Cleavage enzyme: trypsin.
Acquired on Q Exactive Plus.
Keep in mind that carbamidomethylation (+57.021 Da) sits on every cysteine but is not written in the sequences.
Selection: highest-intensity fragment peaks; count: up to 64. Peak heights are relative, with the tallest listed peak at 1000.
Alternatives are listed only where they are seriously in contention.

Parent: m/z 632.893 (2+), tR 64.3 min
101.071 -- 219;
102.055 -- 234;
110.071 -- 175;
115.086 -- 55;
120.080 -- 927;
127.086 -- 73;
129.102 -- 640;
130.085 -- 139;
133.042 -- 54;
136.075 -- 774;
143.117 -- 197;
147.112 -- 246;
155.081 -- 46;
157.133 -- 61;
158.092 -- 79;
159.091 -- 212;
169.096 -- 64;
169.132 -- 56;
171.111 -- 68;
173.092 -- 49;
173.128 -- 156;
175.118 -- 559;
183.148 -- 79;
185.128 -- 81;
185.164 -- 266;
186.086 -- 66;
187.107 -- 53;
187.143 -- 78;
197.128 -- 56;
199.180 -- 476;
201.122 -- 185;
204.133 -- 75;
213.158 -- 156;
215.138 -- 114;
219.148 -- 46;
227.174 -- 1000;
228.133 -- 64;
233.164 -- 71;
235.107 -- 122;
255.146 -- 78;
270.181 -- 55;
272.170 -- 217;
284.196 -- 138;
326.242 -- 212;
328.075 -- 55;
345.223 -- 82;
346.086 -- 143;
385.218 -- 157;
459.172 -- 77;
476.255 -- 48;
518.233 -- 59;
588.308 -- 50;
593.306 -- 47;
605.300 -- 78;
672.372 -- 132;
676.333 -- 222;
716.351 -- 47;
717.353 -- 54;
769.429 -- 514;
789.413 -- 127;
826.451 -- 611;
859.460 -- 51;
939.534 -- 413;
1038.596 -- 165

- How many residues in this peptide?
  Its length is 12 residues.

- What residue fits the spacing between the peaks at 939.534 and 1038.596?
  Difference 99.062, in line with valine (V) (residue mass 99.068).

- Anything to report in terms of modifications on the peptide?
  Negative.

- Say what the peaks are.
  y1 (175.118); y2 (272.170); y4 (476.255); y6 (672.372); y7 (769.429); y7++ (385.218); y8 (826.451); y9 (939.534); y10 (1038.596); b2 (227.174); b3 (326.242); y1-NH3 (158.092); y2-NH3 (255.146); a2 (199.180); GP-CO internal (127.086); LG-CO internal (143.117); GP internal (155.081); PV-CO internal (169.132); LG internal (171.111); LV-CO internal (185.164); PV internal (197.128); LV internal (213.158); VLG internal (270.181); F immonium (120.080)

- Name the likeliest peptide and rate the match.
    ILVLGPPVGFPR (99%)

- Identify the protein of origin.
  Alanine racemase (PHATRDRAFT_47025, B7G271), residues 164 to 175.

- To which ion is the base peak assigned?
  The ion b2 accounts for m/z 227.174: the first 2 residues (IL), charge 1+.

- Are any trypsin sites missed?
  No.

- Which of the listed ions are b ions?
  b2 and b3.